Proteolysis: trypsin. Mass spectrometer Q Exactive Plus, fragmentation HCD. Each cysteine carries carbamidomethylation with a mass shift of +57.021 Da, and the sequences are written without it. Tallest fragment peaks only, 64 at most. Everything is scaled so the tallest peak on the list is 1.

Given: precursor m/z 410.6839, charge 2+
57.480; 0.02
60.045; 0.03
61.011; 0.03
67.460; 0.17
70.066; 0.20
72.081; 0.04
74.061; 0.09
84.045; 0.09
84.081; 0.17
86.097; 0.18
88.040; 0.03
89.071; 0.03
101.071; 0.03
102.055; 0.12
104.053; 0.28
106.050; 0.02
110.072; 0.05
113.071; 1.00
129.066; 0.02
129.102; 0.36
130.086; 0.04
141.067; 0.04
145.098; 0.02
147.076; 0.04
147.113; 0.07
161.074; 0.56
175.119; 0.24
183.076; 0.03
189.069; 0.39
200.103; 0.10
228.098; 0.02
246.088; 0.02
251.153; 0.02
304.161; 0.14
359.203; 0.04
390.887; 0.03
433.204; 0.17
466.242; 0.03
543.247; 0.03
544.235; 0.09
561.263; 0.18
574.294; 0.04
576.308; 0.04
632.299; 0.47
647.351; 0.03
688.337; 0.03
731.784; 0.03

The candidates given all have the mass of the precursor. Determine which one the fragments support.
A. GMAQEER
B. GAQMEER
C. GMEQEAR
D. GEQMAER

Best fit: A
b and y ion matches: 6 for A, 4 for B, 3 for C and 2 for D.

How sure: 0.99
Ion assignments: 175.12 [y1], 304.16 [y2], 433.20 [y3], 561.26 [y4], 632.30 [y5], 189.07 [b2], 543.25 [y4-H2O], 544.24 [y4-NH3], 161.07 [a2], 200.10 [int. AQ], 84.05 [immonium E-H2O], 101.07 [immonium Q], 102.06 [immonium E], 104.05 [immonium M]